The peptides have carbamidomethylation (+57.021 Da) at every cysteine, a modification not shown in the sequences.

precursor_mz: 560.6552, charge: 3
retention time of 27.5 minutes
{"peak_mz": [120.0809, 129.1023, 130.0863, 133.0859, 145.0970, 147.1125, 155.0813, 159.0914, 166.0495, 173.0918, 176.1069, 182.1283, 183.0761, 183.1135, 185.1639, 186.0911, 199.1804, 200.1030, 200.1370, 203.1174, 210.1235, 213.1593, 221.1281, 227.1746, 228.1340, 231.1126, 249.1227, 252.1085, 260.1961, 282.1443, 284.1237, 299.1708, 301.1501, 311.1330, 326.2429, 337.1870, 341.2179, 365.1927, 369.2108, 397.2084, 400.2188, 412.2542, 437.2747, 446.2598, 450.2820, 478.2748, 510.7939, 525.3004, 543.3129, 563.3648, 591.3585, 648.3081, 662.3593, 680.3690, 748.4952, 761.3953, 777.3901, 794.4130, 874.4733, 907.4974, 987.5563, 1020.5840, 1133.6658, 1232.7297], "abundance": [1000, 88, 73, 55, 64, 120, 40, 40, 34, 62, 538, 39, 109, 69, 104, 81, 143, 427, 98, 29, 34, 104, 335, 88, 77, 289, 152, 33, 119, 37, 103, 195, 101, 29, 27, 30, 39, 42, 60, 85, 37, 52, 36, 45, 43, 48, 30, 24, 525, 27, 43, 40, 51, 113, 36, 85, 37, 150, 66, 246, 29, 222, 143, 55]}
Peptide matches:
1) FTAQVIILNHPGEIK (near certain, 99%)
PTMs: none; Formula: C78H126N20O21; Calculated mass: 1678.9406 Da; Precursor mass error: +1.9 ppm; Matched intensity: 78%; Backbone bonds with an ion: 11 of 14; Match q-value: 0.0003; Protein: Elongation factor 1-alpha (PF3D7_1357000, Q8I0P6); Location: 326-340; Species: Plasmodium falciparum; Residues whose order the peaks leave open: F1-T2, A3-Q4, G12-E13
Explained peaks: 120.0809 (immonium F), 129.1023 (y1-18), 130.0863 (y1-17), 145.0970 (internal TA-28), 147.1125 (y1), 155.0813 (internal PG), 173.0918 (internal TA), 185.1639 (internal VI-28), 199.1804 (internal II-28), 200.1030 (internal AQ), 200.1370 (internal QV-28), 213.1593 (internal VI), 221.1281 (a2), 227.1746 (internal II), 228.1340 (internal QV), 231.1126 (b2-18), 249.1227 (b2), 252.1085 (internal NH), 260.1961 (y2), 284.1237 (internal PGE), 299.1708 (internal AQV), 301.1501 (internal TAQ), 326.2429 (internal VII), 341.2179 (internal QVI), 365.1927 (internal LNH), 397.2084 (internal PGEI), 400.2188 (internal TAQV), 412.2542 (internal AQVI), 446.2598 (y4), 478.2748 (internal ILNH), 510.7939 (y9^2), 525.3004 (y5-18), 543.3129 (y5), 662.3593 (y6-18), 680.3690 (y6), 777.3901 (y7-17), 794.4130 (y7), 907.4974 (y8), 1020.5840 (y9), 1133.6658 (y10), 1232.7297 (y11)

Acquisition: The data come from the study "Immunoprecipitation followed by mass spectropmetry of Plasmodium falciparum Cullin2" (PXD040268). The sample comes from Plasmodium falciparum 3D7. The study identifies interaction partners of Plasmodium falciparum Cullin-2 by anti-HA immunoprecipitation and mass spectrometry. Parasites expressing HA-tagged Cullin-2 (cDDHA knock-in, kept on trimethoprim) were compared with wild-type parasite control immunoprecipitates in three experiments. Conditions of this sample: material: asexual blood-stage parasites (saponin-isolated); genotype: PfCullin-2-cDDHA knock-in (HA-tagged); treatment: bait PfCullin-2-HA; extract: anti-HA immunoprecipitate. Protease for the digest: trypsin. Fragmentation was carried out by HCD, with Q Exactive HF as the instrument.